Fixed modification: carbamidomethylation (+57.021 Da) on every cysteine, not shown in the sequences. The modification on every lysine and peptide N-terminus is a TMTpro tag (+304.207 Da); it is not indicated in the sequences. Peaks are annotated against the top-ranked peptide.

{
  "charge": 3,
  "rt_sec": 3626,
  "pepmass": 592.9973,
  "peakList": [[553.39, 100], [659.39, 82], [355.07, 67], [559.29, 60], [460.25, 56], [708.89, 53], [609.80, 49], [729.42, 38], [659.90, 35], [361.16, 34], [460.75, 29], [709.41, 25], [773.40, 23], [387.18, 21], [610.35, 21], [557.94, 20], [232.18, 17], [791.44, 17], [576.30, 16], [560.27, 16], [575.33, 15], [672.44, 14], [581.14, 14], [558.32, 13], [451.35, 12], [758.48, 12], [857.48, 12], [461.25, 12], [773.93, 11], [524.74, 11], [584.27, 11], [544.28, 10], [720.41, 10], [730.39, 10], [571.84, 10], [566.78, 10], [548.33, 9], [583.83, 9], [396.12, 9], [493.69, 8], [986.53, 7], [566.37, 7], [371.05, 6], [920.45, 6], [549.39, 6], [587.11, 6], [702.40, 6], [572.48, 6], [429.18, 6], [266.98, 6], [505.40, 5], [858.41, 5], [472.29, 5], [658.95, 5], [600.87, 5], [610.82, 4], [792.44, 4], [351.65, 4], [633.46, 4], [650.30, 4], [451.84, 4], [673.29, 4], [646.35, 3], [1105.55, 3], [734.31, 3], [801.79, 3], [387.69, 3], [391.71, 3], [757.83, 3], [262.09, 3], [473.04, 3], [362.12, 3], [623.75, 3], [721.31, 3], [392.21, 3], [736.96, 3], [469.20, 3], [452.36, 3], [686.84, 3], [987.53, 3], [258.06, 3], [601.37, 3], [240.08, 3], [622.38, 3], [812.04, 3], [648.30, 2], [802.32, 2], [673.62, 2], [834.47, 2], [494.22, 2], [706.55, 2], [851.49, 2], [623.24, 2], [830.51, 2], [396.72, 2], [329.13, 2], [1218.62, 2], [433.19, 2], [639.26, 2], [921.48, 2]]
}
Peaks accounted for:
232.18: y2
361.16: y3
362.12: y3 isotope
392.21: b1
460.25: y4
460.75: b7++
505.40: b2
524.74: b8++
544.28: b9-H2O++
548.33: a3
553.39: b9++
558.32: b3-H2O
559.29: y5
560.27: y5 isotope
576.30: b3
609.80: b10++
633.46: b4
659.39: b11++
672.44: y6
673.29: y6 isotope
702.40: b5-H2O
708.89: b12++
720.41: b5
721.31: b5 isotope
729.42: y7
730.39: y7 isotope
773.40: b6-H2O or b13++
791.44: b6
792.44: b6 isotope
857.48: y8
858.41: y8 isotope
920.45: b7
921.48: b7 isotope
986.53: y9
987.53: y9 isotope
1105.55: b9
1218.62: b10
Plausible peptides:
#1 SIAGSAEQGIVVEGR (confidence 0.99)
Modified residues: only the fixed ones; Elemental formula: C69[13C]7H130N20[15N]2O26; Calculated monoisotopic mass: 1775.9702 Da; Precursor error: -0.1 ppm; Share of listed intensity explained: 61%; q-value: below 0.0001; Protein: Cytidylate kinase (cmk, A0A291Q5A8); Precursor neutral mass: 1775.970 Da

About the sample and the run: The sample derives from Streptomyces formicae. Recorded for this sample: material: whole-cell biomass; medium: SFM agar; time: 5 days growth. Digestion was done with trypsin. Instrument: Orbitrap Eclipse, CID. Fragments were measured at unit resolution, so match them within 0.5 m/z.